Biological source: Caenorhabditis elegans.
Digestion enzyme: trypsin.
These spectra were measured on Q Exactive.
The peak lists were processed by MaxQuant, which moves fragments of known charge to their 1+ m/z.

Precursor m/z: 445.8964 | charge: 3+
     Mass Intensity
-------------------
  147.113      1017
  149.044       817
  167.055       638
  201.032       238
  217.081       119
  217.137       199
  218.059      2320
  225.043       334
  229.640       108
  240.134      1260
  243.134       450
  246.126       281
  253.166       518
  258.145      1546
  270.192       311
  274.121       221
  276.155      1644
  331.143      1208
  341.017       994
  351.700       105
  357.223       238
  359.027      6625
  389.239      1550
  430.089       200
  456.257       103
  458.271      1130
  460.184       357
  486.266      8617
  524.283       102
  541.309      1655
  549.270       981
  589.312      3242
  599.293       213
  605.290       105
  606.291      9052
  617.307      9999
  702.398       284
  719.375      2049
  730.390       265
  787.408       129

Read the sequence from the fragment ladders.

Neutral precursor mass: 1334.667 Da, from m/z 445.8964 at charge 3+.

With water plus a proton (19.018) as the starting point, the y ladder from the C-terminus reads:
y1 147.113: +128.095 = K
y2 276.155: +129.042 = E
y3 389.239: +113.084 = L/I
y4 549.270: +160.031 = C(+57.02)
y5 606.291: +57.021 = G
y6 719.375: +113.084 = L/I
Delta mass, final y ion to intact peptide (MH+): 616.30 = a gap, not read here

Start at 1.007 (a proton) and follow the b series from the N-terminus:
b2 270.192: +269.185 = a gap that fits L/I + R (order open)
b3 357.223: +87.031 = S
b4 486.266: +129.043 = E
b5 617.307: +131.041 = M
b6 730.390: +113.083 = L/I
b7 787.408: +57.018 = G

Partial sequence: [269.185]SEMLGC(cam)LEK. I and L are not distinguished.

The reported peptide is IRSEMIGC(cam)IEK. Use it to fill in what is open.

IR weighs 269.185, for the gap of 269.185.
Its calculated mass is 1334.669 Da, and the precursor gives 1334.667.

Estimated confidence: very high
Matched peaks:
- 147.113: y1
- 217.081: internal-SE
- 218.059: internal-GC(cam)
- 243.134: internal-IE
- 246.126: internal-C(cam)I-CO
- 253.166: b2-NH3
- 258.145: y2-H2O
- 270.192: b2
- 274.121: internal-C(cam)I
- 276.155: y2
- 331.143: internal-IGC(cam)
- 357.223: b3
- 389.239: y3
- 458.271: a4
- 460.184: internal-GC(cam)IE
- 486.266: b4
- 549.270: y4
- 589.312: a5
- 599.293: b5-H2O
- 606.291: y5
- 617.307: b5
- 702.398: a6
- 719.375: y6
- 730.390: b6
- 787.408: b7